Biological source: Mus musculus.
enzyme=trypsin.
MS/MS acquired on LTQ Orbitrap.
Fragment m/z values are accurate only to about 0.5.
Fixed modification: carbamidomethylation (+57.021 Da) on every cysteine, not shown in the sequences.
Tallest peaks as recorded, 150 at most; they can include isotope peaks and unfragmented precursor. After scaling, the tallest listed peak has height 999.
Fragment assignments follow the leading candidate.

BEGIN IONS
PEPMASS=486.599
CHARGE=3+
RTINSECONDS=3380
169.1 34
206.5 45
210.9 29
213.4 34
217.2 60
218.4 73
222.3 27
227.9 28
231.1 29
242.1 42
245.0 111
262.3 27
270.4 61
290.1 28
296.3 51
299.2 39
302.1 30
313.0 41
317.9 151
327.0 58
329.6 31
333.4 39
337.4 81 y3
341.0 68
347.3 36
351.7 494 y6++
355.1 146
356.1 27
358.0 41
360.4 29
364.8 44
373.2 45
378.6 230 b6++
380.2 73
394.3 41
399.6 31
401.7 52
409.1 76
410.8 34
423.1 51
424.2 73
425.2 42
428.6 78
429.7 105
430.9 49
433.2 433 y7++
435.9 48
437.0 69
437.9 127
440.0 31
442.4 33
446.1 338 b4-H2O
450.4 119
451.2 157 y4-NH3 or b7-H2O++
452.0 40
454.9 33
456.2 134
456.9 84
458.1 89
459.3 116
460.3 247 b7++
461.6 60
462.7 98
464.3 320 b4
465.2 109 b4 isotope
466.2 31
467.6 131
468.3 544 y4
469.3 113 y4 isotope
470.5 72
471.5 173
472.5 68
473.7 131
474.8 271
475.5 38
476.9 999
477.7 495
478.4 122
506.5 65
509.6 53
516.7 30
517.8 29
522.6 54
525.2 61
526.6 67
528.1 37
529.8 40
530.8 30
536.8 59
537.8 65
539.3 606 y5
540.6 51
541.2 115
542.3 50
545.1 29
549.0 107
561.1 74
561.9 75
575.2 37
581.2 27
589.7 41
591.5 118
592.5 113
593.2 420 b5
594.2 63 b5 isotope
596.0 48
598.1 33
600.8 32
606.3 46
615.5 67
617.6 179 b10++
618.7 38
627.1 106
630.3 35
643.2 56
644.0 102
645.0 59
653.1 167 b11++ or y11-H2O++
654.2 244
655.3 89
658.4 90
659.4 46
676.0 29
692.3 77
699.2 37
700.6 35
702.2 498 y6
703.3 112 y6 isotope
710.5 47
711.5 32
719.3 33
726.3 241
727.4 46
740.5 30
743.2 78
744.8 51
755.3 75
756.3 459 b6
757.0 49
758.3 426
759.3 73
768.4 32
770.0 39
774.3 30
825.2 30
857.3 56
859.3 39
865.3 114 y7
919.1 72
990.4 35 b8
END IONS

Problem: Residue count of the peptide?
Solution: Residue count: 12.

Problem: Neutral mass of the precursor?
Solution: Evaluating 3 × (m/z − 1.00728) gives 1456.775 Da.

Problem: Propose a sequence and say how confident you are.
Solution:
- K[+6.0201]SEIEYYAMLAK[+6.0201] (0.99)

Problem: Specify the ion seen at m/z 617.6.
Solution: The signal at m/z 617.6 is annotated b10++: the first 10 residues (KSEIEYYAML), charge 2+.

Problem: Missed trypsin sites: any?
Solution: Zero.

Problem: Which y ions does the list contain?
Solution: y3, y4, y5, y6 and y7.